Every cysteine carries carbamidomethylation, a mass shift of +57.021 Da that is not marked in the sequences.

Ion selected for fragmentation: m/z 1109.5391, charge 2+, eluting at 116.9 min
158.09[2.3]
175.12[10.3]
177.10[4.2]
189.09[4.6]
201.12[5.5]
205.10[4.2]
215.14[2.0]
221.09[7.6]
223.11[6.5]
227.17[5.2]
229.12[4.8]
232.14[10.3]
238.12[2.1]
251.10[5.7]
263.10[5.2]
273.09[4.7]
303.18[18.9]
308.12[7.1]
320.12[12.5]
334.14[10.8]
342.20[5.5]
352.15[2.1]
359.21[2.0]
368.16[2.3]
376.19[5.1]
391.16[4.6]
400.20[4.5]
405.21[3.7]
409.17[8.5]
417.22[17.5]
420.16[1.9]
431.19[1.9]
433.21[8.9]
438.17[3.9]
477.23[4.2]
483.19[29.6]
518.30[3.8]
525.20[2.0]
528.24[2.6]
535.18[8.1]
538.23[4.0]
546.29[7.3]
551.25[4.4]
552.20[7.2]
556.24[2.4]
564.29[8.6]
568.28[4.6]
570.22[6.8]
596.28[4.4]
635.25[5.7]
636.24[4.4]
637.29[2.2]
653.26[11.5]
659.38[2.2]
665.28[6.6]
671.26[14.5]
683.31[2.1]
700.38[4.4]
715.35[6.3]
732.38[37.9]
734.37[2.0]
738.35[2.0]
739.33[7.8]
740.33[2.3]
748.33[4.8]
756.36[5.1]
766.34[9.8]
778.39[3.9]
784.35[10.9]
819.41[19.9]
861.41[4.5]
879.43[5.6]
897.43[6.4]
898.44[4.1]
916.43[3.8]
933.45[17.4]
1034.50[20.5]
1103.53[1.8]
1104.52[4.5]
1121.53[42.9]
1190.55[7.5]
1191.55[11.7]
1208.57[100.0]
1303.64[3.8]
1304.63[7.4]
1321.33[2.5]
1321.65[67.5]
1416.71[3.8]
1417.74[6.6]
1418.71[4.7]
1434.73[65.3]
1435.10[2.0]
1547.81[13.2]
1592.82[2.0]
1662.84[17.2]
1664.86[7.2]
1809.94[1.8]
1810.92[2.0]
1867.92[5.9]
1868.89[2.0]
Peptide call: TSYGFDILLSSTNSPAFNAGR
Probability correct: 0.99
Alternative assignments: none found
Calculated mass: 2217.0702 Da; Precursor mass error: -3.0 ppm; Backbone bonds with an ion: 18 of 20; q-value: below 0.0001; Protein: Photosystem I P700 chlorophyll a apoprotein A2 (psaB, Q2PMU2); Organism: Glycine max; Neutral mass: 2217.064 Da; Residues whose order the peaks leave open: T1-S2, P15-A16
Annotation: {"y12": 1208.57, "y13": 1321.65, "y14": 1434.73, "y11": 1121.53, "y7": 732.38, "internal-YGFD": 483.19, "y10": 1034.50, "y8": 819.41, "y3": 303.18, "y4": 417.22, "y9": 933.45, "y16": 1662.84, "b6": 671.26, "y15": 1547.81, "internal-GFD": 320.12, "y12-17": 1191.55, "b6-18": 653.26, "b7": 784.35, "b3-18": 334.14, "y1": 175.12, "y2": 232.14, "b7-18": 766.34, "internal-GFDI": 433.21, "y5": 564.29, "b4": 409.17, "internal-YG": 221.09, "y12-18": 1190.55, "y13-17": 1304.63, "internal-SYG": 308.12, "internal-SY-28": 223.11, "b8": 897.43, "y7-17": 715.35, "internal-SY": 251.10, "b8-18": 879.43, "internal-LS": 201.12, "internal-DIL": 342.20, "internal-FD": 263.10, "internal-IL": 227.17, "a7": 756.36, "internal-FDI": 376.19, "internal-DI": 229.12, "b4-18": 391.16, "b2": 189.09, "y4-17": 400.20, "internal-GF-28": 177.10, "internal-GF": 205.10, "b5-18": 538.23, "y14-18": 1416.71, "y9-17": 916.43, "y13-18": 1303.64, "b5": 556.24, "internal-YGF": 368.16, "y1-17": 158.09, "b3": 352.15, "y11-18": 1103.53}

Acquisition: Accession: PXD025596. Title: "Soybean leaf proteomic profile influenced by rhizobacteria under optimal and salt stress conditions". The sample was taken from Glycine max. The sample: material: leaf; setting: growth chamber, vermiculite; time: 28 days after planting. Cleaved with trypsin. Mass spectrometer used: Q Exactive HF.